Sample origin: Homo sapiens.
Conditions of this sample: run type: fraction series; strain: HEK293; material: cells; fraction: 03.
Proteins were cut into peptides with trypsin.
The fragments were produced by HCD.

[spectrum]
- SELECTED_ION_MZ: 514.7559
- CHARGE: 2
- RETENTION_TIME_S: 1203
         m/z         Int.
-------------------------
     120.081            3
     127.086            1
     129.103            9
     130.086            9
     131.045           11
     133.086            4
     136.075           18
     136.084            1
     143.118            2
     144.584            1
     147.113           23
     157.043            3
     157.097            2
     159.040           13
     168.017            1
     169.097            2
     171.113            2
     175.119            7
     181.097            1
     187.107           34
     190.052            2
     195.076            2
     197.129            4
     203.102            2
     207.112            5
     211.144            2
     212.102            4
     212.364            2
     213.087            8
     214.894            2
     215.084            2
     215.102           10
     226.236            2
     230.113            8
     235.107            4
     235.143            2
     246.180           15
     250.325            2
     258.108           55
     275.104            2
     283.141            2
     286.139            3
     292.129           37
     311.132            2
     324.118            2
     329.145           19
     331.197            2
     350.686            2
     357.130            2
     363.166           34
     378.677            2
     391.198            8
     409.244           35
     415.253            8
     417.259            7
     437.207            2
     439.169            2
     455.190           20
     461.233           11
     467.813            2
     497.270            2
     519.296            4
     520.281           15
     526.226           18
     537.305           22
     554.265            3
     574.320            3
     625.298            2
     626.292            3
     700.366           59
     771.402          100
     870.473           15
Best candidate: [+43.0058]-DVAYQYVK (near certain, 99%)
Elemental formula: C47H69N11O15
Error: -0.2 ppm
Intensity explained: 77%
Bond coverage: 7 of 7
Observed mass: 1027.497 Da
Peak labels: 129.10 (y(1)-18); 130.09 (y(1)-17); 131.05 (a(1)); 136.08 (imm Y); 143.12 (internal VA-28); 147.11 (y(1)); 159.04 (b(1)); 171.11 (internal VA); 207.11 (internal AY-28); 230.11 (a(2)); 235.11 (internal AY); 246.18 (y(2)); 258.11 (b(2)); 292.13 (internal YQ); 311.13 (b(3)-18); 329.15 (b(3)); 350.69 (y(5)(2+)); 363.17 (internal AYQ); 391.20 (internal QYV); 409.24 (y(3)); 455.19 (internal YQY); 519.30 (y(4)-18); 520.28 (y(4)-17); 526.23 (internal AYQY); 537.31 (y(4)); 700.37 (y(5)); 771.40 (y(6)); 870.47 (y(7))